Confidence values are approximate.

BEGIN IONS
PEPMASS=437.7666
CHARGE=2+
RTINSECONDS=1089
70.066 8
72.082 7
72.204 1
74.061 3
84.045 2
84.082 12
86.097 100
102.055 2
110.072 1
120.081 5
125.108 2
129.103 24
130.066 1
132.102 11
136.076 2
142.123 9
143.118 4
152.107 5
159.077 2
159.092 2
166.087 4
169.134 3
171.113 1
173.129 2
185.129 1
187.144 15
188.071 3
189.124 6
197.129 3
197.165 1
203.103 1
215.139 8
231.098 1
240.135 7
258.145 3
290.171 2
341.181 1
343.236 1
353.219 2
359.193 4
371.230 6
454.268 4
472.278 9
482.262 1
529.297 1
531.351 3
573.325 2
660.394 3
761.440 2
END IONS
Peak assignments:
132.102: y1
189.124: y2
290.171: y3
531.351: y5
660.394: y6
761.440: y7
215.139: b2
472.278: b4
171.113: y2-H2O
197.129: b2-H2O
454.268: b4-H2O
187.144: a2
159.077: int(TG)
203.103: int(TE-CO)
231.098: int(TE)
240.135: int(EK-H2O)
258.145: int(EK)
341.181: int(TEK-H2O)
343.236: int(KIT)
353.219: int(EKI-H2O)
359.193: int(TEK)
371.230: int(EKI)
74.061: imm T
84.045: imm E-H2O
84.082: imm K-NH3
86.097: imm L/I
102.055: imm E
Matches: {"LTEKITGL": "confident"}
Backbone bonds with an ion: 7 of 7; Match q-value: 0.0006; Precursor neutral mass: 873.519 Da

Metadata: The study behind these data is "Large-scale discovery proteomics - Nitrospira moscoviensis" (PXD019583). Organism(s): Nitrospira moscoviensis. Sample conditions: strain: M-1; genome: NZ_CP011801.1; material: cells; medium: NOB mineral salts medium with nitrite; setting: membrane bioreactor, steady state; extract: membrane protein fraction (DDM solubilised). The proteins underwent chymotrypsin digestion. The peptides were measured on Q Exactive.